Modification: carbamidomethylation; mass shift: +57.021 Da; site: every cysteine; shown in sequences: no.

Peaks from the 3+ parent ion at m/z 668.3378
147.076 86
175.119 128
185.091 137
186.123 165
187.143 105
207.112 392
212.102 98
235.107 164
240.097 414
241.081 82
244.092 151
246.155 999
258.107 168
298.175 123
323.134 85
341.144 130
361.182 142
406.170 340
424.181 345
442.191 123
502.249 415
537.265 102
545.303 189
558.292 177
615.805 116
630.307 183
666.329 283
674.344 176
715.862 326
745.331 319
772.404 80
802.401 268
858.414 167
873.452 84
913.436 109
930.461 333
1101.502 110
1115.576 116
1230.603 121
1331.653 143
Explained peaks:
y1 175.119
y2 246.155
y3 361.182
y5 545.303
y6 674.344
y7 802.401
y8 930.461
y10 1115.576
y10^2+ 558.292
y11 1230.603
y11^2+ 615.805
y12 1331.653
y12^2+ 666.329
y13^2+ 715.862
y14^2+ 772.404
y16^2+ 873.452
b2 258.107
y8-NH3 913.436
b2-H2O 240.097
b2-NH3 241.081
b3-H2O 341.144
b4-H2O 442.191
internal-GK 186.123
Best hit: EQTTIVTDGKQQEAIDAR
Reliability: 0.99
Elemental formula: C82H139N25O33; Theoretical neutral mass: 2001.9967 Da; Bond coverage: 13 of 17; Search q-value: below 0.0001; Observed mass: 2001.992 Da; Order not fixed by the main ion series: E1-Q2, G9-K10, A14-I15

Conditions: The sample was sourced from Phaeodactylum tricornutum. Conditions of this sample: material: cells. The sample was digested using trypsin. Mass spectrometer: Q Exactive Plus.